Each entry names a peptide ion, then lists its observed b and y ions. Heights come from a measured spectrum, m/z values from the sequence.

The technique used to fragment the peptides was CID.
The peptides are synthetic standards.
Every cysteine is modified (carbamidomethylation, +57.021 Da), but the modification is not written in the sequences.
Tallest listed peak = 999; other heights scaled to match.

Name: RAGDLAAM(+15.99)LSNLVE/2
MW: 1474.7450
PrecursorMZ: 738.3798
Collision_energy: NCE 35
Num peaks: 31
228.15 2 b2
247.13 29 y2
285.17 2 b3
328.18 1 b7^2
360.21 9 y3
400.19 22 b4
401.70 10 b8^2
458.24 8 b9^2
474.26 11 y4
501.76 5 b10^2
513.28 22 b5
558.78 69 b11^2
561.29 19 y5
584.32 46 b6
615.32 999 b12^2
655.35 132 b7
664.85 549 b13^2
674.37 38 y6
802.39 57 b8
821.41 24 y7
892.44 26 y8
915.47 85 b9
963.48 13 y9
1002.50 50 b10
1076.57 5 y10
1116.55 50 b11
1191.59 1 y11
1229.63 127 b12
1248.61 3 y12
1319.65 1 y13
1328.70 9 b13

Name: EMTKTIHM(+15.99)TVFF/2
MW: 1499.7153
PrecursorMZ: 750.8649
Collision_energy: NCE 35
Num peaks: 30
261.09 24 b2
313.15 289 y2
362.14 24 b3
399.19 15 y6^2
412.22 21 y3
421.22 9 b7^2
455.73 60 y7^2
490.23 45 b4
494.73 36 b8^2
506.25 15 y8^2
513.27 71 y4
545.26 167 b9^2
570.30 39 y9^2
591.28 68 b5
594.79 655 b10^2
620.82 144 y10^2
660.31 163 y5
668.33 999 b11^2
686.34 290 y11^2
704.36 146 b6
797.37 246 y6
841.42 175 b7
910.45 77 y7
988.46 104 b8
1011.50 96 y8
1089.51 63 b9
1139.59 38 y9
1188.58 428 b10
1240.64 49 y10
1335.64 14 b11

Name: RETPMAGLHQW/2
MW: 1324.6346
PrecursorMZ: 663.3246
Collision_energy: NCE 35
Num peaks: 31
205.10 18 y1
286.15 12 b2
308.15 14 b5^2
320.66 1 y5^2
333.16 77 y2
343.67 14 b6^2
356.18 1 y6^2
372.18 9 b7^2
387.20 51 b3
421.70 7 y7^2
428.72 7 b8^2
470.21 114 y3
470.23 114 y8^2
484.25 9 b4
497.25 332 b9^2
520.75 8 y9^2
561.28 999 b10^2
583.30 40 y4
585.27 3 y10^2
615.29 72 b5
640.32 134 y5
686.33 80 b6
711.36 37 y6
743.35 71 b7
842.40 4 y7
856.43 385 b8
939.45 62 y8
993.49 405 b9
1040.50 10 y9
1121.55 26 b10
1169.54 8 y10

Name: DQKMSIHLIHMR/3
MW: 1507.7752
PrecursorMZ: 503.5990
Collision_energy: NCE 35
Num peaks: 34
175.12 23 y1
222.11 25 y3^2
244.09 104 b2
252.12 8 b4^2
278.65 17 y4^2
295.63 8 b5^2
306.16 52 y2
335.20 71 y5^2
352.18 6 b6^2
372.19 24 b3
403.73 267 y6^2
420.71 217 b7^2
443.22 246 y3
460.27 999 y7^2
477.25 312 b8^2
503.78 5 y8^2
533.79 23 b9^2
556.30 384 y4
569.30 621 y9^2
590.26 19 b5
602.32 60 b10^2
633.35 855 y10^2
667.84 48 b11^2
669.39 290 y5
697.38 22 y11^2
703.34 50 b6
806.45 39 y6
840.40 38 b7
919.53 6 y7
953.49 6 b8
1006.56 7 y8
1066.57 3 b9
1137.60 4 y9
1203.63 1 b10

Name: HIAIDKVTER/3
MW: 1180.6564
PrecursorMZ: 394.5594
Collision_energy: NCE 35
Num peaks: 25
175.12 135 y1
203.11 8 y3^2
251.15 394 b2
252.64 162 y4^2
275.65 2 b5^2
304.16 166 y2
316.69 341 y5^2
322.19 99 b3
339.70 30 b6^2
374.20 77 y6^2
405.21 999 y3
430.75 68 y7^2
435.27 209 b4
439.76 27 b8^2
466.26 710 y8^2
504.28 735 y4
504.28 735 b9^2
522.81 314 y9^2
550.30 442 b5
632.37 47 y5
678.39 202 b6
747.40 45 y6
777.46 1 b7
860.48 7 y7
931.52 1 y8

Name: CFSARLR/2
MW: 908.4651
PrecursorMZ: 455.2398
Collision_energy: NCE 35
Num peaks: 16
175.12 987 y1
258.17 88 y4^2
288.20 431 y2
301.69 180 y5^2
308.11 589 b2
311.64 84 b5^2
368.18 108 b6^2
375.22 276 y6^2
395.14 347 b3
444.30 154 y3
466.18 27 b4
515.34 170 y4
602.37 687 y5
622.28 726 b5
735.36 999 b6
749.44 75 y6

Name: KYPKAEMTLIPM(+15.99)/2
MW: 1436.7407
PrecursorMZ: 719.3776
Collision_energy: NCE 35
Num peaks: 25
263.11 423 y2
292.17 15 b2
359.20 1 b6^2
376.19 26 y3
389.22 6 b3
475.24 4 b8^2
489.27 4 y4
517.31 9 b4
525.27 2 y9^2
573.80 9 y10^2
588.33 44 b10^2
588.35 44 b5
590.32 10 y5
636.85 50 b11^2
655.33 59 y11^2
848.43 15 b7
850.40 6 y7
921.44 6 y8
949.48 16 b8
1049.54 4 y9
1062.57 59 b9
1146.59 59 y10
1175.65 999 b10
1272.70 8 b11
1309.65 12 y11

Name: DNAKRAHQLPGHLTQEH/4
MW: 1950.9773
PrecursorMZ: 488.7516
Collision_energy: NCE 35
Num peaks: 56
143.06 6 y2^2
156.08 291 y1
207.09 13 y3^2
215.11 15 b4^2
230.08 63 b2
255.46 22 y6^3
265.14 11 b7^3
274.47 14 y7^3
285.12 71 y2
293.16 26 b5^2
301.11 22 b3
314.16 65 y5^2
345.52 38 b9^3
382.69 66 y6^2
387.20 45 y10^3
397.21 140 b7^2
411.20 59 y7^2
413.18 88 y3
429.21 94 b4
432.89 48 y11^3
442.57 419 b12^3
461.24 726 b8^2
480.26 999 b13^3
508.60 115 y13^3
513.94 300 b14^3
514.23 300 y4
516.27 103 y9^2
517.78 141 b9^2
551.30 208 y14^3
556.63 130 b15^3
566.30 71 b10^2
574.98 280 y15^3
580.30 111 y10^2
585.31 117 b5
594.82 395 b11^2
599.64 269 b16^3
627.31 202 y5
648.83 20 y11^2
656.35 153 b6
663.34 578 b12^2
684.34 18 y12^2
719.89 32 b13^2
762.39 21 y13^2
764.37 20 y6
770.41 8 b14^2
793.41 20 b7
821.39 57 y7
826.44 10 y14^2
834.44 18 b15^2
898.96 4 b16^2
918.44 28 y8
921.46 7 b8
1031.53 2 y9
1034.55 7 b9
1131.60 1 b10
1188.62 1 b11

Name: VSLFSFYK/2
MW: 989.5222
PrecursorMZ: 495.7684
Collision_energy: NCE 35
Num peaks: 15
147.11 11 y1
187.11 237 b2
300.19 40 b3
310.18 87 y2
402.72 121 y6^2
446.23 27 y7^2
447.26 83 b4
457.24 82 y3
534.29 24 b5
544.28 274 y4
681.36 27 b6
691.34 575 y5
804.43 999 y6
844.42 35 b7
891.46 366 y7